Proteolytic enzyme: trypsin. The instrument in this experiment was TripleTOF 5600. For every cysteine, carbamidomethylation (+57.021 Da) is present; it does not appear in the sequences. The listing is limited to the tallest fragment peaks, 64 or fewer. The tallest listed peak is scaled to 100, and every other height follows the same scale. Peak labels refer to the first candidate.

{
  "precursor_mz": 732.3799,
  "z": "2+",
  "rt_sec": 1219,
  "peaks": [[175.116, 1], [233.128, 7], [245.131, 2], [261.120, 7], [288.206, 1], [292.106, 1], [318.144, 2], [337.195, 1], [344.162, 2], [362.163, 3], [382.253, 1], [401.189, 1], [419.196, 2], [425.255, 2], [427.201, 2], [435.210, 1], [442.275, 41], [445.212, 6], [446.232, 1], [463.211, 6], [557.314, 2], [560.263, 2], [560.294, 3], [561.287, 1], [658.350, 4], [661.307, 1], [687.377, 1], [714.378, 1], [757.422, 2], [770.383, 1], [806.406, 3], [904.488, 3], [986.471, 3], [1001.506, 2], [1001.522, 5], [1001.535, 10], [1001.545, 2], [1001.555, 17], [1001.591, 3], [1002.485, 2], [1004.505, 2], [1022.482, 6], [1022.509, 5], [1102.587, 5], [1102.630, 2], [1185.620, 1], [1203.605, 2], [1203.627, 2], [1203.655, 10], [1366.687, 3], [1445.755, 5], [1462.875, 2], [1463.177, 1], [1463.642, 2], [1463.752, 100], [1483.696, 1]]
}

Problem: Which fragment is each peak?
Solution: 175.116 [y1 +R]; 288.206 [y2 +L]; 442.275 [y4 +PG]; 557.314 [y5 +D]; 658.350 [y6 +T]; 757.422 [y7 +V]; 904.488 [y8 +F]; 1001.545 [y9 +P]; 1102.587 [y10 +T]; 1203.627 [y11 +T]; 1366.687 [y12 +Y]; 261.120 [b2 +PY]; 362.163 [b3 +T]; 463.211 [b4 +T]; 560.263 [b5 +P]; 806.406 [b7 +FV]; 1022.482 [b9 +TD]; 425.255 [y4-NH3]; 1185.620 [y11-H2O]; 344.162 [b3-H2O]; 445.212 [b4-H2O]; 1004.505 [b9-H2O]; 233.128 [a2]; 1463.752 [precursor]

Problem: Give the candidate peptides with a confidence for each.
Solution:
* PYTTPFVTDPGLR: 99%

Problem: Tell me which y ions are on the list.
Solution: y1, y2, y4, y5, y6, y7, y8, y9, y10, y11 and y12.

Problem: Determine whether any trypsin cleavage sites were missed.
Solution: It has none.